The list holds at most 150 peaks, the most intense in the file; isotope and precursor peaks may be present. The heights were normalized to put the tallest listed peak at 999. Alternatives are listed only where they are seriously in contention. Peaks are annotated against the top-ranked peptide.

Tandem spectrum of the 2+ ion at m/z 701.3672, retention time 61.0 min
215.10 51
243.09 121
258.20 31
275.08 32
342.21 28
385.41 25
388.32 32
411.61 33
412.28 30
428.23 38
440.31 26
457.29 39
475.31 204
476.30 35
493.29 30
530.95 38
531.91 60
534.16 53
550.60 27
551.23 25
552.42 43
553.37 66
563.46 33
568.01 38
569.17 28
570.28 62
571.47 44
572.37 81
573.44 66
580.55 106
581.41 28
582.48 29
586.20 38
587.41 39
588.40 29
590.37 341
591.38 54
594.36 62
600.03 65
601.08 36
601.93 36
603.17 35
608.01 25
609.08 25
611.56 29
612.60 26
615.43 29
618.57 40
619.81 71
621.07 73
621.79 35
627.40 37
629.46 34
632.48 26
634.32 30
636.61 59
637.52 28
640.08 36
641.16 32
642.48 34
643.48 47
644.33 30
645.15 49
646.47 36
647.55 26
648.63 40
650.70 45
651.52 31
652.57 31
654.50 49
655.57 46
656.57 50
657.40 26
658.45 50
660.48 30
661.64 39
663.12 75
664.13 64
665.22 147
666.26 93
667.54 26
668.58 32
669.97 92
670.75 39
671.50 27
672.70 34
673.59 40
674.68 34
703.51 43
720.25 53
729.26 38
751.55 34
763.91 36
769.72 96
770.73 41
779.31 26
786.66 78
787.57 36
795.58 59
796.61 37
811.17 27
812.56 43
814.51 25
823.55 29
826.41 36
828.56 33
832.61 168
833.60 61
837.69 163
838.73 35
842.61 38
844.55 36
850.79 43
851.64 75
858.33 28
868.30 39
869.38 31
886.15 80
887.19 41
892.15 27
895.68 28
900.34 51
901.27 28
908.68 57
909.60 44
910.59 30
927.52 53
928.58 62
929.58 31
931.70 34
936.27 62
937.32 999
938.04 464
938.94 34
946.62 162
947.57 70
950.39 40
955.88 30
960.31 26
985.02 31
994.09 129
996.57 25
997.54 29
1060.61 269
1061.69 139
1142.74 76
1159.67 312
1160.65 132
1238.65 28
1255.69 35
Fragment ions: y3 +LQK (388.32), y4 +S (475.31), y5 +D (590.37), y6 +L (703.51), y7 +E (832.61), y8 +N (946.62), y9 +N (1060.61), y10 +V (1159.67), y10++ (580.55), b2 +IE (243.09), b3 +V (342.21), b5 +NN (570.28), b7 +EL (812.56), b8 +D (927.52), b11 +SLQ (1255.69), y2-NH3 (258.20), y4-H2O (457.29), y5-H2O (572.37), y7-H2O (814.51), y8-H2O (928.58), b5-H2O (552.42), b5-NH3 (553.37), b9-H2O (996.57), b9-NH3 (997.54), b11-NH3 (1238.65), y4 isotope (476.30), y5 isotope (591.38), y7 isotope (833.60), y8 isotope (947.57), y9 isotope (1061.69), y10 isotope (1160.65)
Best match: IEVNNELDSLQK
Estimated probability: 0.99
Formula: C59H100N16O23 | Theoretical neutral mass: 1400.7147 Da | Error: +3.7 ppm | Explained intensity: 31% | Bonds covered: 9 of 11 | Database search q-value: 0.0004 | Protein's organism: Mesomycoplasma hyopneumoniae | Residues whose order the peaks leave open: I1-E2, L10-Q11

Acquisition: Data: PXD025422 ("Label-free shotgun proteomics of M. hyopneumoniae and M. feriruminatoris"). The study's record names Mesomycoplasma hyopneumoniae 232 and Mycoplasma feriruminatoris. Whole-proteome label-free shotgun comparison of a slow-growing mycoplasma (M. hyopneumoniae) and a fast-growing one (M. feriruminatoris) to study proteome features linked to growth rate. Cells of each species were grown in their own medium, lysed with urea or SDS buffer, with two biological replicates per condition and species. Conditions of this sample: strain: 232; material: cells; medium: Hayflick medium without glucose with 0.5% sodium pyruvate; time: 48 h growth. Digestion enzyme: trypsin. The fragmentation method was CID, and the measurements were made on LTQ Orbitrap Velos. Fragments were measured at unit resolution, so match them within 0.5 m/z.